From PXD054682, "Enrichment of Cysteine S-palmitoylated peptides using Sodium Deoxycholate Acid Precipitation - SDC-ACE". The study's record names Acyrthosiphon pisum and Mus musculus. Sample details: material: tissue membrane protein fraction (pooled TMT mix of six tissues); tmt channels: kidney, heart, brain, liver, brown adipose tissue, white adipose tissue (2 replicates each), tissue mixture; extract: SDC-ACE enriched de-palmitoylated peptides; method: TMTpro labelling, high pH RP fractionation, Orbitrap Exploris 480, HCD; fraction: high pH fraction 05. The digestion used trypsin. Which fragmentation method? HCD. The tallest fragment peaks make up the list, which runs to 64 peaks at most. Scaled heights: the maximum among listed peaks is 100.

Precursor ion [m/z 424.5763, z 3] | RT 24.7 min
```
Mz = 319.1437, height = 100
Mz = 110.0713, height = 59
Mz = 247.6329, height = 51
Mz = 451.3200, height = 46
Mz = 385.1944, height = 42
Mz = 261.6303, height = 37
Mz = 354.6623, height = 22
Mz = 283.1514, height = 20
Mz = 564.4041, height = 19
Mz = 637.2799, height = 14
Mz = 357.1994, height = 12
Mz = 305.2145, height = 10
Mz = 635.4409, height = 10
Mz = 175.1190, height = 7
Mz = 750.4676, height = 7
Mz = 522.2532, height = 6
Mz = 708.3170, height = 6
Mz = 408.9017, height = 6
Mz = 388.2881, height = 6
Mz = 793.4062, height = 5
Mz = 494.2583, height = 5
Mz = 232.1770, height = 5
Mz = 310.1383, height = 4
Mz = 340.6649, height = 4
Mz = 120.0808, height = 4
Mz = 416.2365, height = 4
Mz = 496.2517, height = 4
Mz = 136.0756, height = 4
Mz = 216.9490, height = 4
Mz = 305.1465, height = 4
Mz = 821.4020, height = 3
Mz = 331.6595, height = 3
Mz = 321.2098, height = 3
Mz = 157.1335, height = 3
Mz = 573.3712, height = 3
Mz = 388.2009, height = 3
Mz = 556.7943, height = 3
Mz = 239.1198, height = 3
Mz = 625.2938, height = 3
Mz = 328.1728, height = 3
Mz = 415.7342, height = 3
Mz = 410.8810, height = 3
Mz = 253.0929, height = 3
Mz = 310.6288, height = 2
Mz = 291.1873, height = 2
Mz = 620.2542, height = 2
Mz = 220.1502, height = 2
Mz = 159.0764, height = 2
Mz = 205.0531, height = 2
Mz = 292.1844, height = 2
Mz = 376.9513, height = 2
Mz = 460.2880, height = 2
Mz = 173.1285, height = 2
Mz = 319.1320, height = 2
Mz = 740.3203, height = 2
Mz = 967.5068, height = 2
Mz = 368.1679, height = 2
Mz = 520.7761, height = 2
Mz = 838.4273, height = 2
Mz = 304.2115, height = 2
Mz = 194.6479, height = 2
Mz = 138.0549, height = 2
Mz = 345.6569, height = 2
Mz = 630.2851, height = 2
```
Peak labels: 451.32 (y1 +K[TMTpro]) | 564.40 (y2 +L) | 635.44 (y3 +A) | 750.47 (y4 +D) | 328.17 (b4) | 385.19 (b5 +G) | 522.25 (b6 +H) | 261.63 (b6²⁺) | 637.28 (b7 +D) | 319.14 (b7²⁺) | 708.32 (b8 +A) | 354.66 (b8²⁺) | 821.40 (b9 +L) | 368.17 (b5-NH3) | 620.25 (b7-NH3) | 310.14 (b7-H2O²⁺) | 310.63 (b7-NH3²⁺) | 345.66 (b8-H2O²⁺) | 357.20 (a5) | 494.26 (a6) | 793.41 (a9) | 253.09 (internal HD) | 110.07 (H immonium) | 305.21 (whole tag)
Candidates:
* RGGGGHDALK[TMTpro] (99%)
Mods: a TMTpro tag on K10
Calculated mass: 1270.7067 Da
Mass error: +0.3 ppm
Matched intensity: 69%
Bonds covered: 6 of 9
Protein: Fibrillin-1 (Fbn1, Q61554)
Residues: 45-54
Organism: Mus musculus
Order taken from the database: R1-G4